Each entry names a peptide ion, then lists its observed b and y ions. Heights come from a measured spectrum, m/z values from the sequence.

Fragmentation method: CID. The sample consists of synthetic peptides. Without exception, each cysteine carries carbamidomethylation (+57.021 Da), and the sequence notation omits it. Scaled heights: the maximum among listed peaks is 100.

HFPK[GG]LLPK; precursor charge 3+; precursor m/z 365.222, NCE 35
143.071 6 b2 2+
147.113 31 y1
235.670 3 y4 2+
244.166 76 y2
285.135 20 b2
312.666 21 b4 2+
356.739 100 y5 2+
357.250 34 y3
369.208 3 b5 2+
382.187 8 b3
405.266 9 y6 2+
425.750 98 b6 2+
470.334 43 y4
474.277 17 b7 2+
478.800 9 y7 2+
624.325 10 b4
737.409 4 b5

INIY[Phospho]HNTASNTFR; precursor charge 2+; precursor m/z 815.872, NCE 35
322.187 8 y2
341.218 14 b3
348.177 2 y6 2+
398.701 2 y7 2+
418.179 3 b6 2+
423.235 14 y3
455.723 3 y8 2+
468.702 8 b7 2+
504.221 6 b8 2+
524.252 11 y9 2+
537.278 46 y4
584.248 24 b4
604.758 6 b10 2+
624.310 53 y5
645.767 71 y10 2+
655.282 4 b11 2+
695.347 47 y6
702.309 65 y11 2+
721.307 31 b5
759.330 54 y12 2+
796.395 41 y7
835.350 26 b6
910.438 73 y8
936.398 17 b7
1007.435 22 b8
1047.497 100 y9
1094.467 7 b9
1208.510 5 b10
1290.526 31 y10
1309.557 5 b11
1403.610 9 y11
1456.626 8 b12

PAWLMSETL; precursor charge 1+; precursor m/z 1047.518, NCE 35
355.176 19 b3
449.224 3 y4
468.261 45 b4
580.265 5 y5
599.301 59 b5
686.333 27 b6
693.349 10 y6
815.376 81 b7
879.428 16 y7
916.423 100 b8